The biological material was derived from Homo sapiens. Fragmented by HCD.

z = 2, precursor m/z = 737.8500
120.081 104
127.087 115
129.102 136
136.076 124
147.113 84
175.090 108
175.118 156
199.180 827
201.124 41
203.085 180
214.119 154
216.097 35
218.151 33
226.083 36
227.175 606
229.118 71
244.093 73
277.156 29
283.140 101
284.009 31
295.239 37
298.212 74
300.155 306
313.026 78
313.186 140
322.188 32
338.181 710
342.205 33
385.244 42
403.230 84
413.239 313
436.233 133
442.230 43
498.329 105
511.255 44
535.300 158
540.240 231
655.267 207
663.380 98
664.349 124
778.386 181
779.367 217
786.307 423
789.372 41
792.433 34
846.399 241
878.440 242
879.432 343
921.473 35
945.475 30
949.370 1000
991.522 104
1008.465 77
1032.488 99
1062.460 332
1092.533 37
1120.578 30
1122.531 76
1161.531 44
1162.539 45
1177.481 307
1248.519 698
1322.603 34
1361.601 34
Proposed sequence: LLADIYMDSDYR, probability 99%
Formula: C65H99N15O22S; Precursor mass error: +3.0 ppm; Share of listed intensity explained: 61%; Backbone bonds with an ion: 10 of 11; Protein match: Phosphatidylcholine transfer protein (PCTP, Q9UKL6); Residues: 67-78; Species: Homo sapiens; Order not fixed by the main ion series: S9-D10
Annotated peaks: 175.118 (y1) | 338.181 (y2) | 540.240 (y4) | 655.267 (y5) | 786.307 (y6) | 949.370 (y7) | 1062.460 (y8) | 1177.481 (y9) | 1248.519 (y10) | 1361.601 (y11) | 227.175 (b2) | 298.212 (b3) | 413.239 (b4) | 199.180 (a2) | 385.244 (a4) | 201.124 (int(DI-CO)) | 229.118 (int(DI)) | 277.156 (int(IY)) | 300.155 (int(LAD)) | 136.076 (Imm-Y)